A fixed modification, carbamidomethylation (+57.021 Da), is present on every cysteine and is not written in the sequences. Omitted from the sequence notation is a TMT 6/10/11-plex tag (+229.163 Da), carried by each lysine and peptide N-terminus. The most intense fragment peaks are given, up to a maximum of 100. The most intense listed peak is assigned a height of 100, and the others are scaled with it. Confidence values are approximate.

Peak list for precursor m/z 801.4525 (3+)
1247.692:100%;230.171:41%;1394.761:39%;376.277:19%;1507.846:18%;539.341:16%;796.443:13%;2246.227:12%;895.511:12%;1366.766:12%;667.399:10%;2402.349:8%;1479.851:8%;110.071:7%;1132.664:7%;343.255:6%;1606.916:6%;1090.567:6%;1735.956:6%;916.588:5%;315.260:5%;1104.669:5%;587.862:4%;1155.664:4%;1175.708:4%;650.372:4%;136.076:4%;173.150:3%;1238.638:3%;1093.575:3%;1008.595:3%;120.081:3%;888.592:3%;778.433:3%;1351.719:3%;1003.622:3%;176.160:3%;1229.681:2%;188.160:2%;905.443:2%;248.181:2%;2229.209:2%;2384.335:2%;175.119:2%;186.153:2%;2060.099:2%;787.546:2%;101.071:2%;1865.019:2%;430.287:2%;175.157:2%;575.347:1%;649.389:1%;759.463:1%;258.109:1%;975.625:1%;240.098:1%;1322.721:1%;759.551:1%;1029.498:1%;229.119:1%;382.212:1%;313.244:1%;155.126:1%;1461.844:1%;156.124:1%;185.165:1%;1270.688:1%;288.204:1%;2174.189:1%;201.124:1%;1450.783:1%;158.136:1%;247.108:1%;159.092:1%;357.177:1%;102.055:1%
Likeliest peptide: ISKESEDFIVEQYK (near certain)
Modified residues: only the fixed ones
Theoretical neutral mass: 2401.3349 Da
Intensity explained: 82%
Cleavages seen: 13 of 13
From protein: DNA replication licensing factor MCM6 (MCM6, Q14566)
Organism: Homo sapiens
Measured neutral mass: 2401.336 Da
Labelled peaks: [(101.07, "imm Q"), (102.06, "imm E"), (120.08, "imm F"), (136.08, "imm Y"), (201.12, "internal VE-CO"), (229.12, "internal VE"), (230.17, "tag ion"), (240.10, "internal EQ-H2O"), (258.11, "internal EQ"), (315.26, "a1"), (343.26, "b1"), (357.18, "internal VEQ"), (376.28, "y1"), (430.29, "b2"), (539.34, "y2"), (649.39, "y3-H2O"), (650.37, "y3-NH3"), (667.40, "y3"), (759.55, "a3"), (778.43, "y4-H2O"), (787.55, "b3"), (796.44, "y4"), (888.59, "a4"), (895.51, "y5"), (916.59, "b4"), (975.63, "a5"), (1003.62, "b5"), (1008.60, "y6"), (1104.67, "a6"), (1132.66, "b6"), (1155.66, "y7"), (1229.68, "b7-H2O"), (1247.69, "b7"), (1270.69, "y8"), (1366.77, "a8"), (1394.76, "b8"), (1479.85, "a9"), (1507.85, "b9"), (1606.92, "b10"), (1735.96, "b11"), (2060.10, "y13"), (2402.35, "p")]

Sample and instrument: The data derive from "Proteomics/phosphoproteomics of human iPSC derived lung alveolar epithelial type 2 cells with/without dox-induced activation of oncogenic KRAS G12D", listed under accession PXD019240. The sample derives from Homo sapiens. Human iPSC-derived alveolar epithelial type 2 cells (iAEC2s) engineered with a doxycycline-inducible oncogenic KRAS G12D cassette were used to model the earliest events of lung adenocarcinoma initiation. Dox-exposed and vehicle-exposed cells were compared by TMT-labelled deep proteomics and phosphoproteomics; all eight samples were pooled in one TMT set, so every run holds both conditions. Sample conditions: strain: iPSC line with NKX2-1 GFP and SFTPC tdTomato reporters; material: iPSC-derived alveolar epithelial type 2 cells; genotype: doxycycline-inducible KRAS G12D in AAVS1; extract: whole proteome; tmt mix: doxycycline vs vehicle. The proteins underwent trypsin digestion. The spectra were recorded on Q Exactive HF-X. Where isotope peaks gave a fragment's charge, it was converted to its singly charged m/z.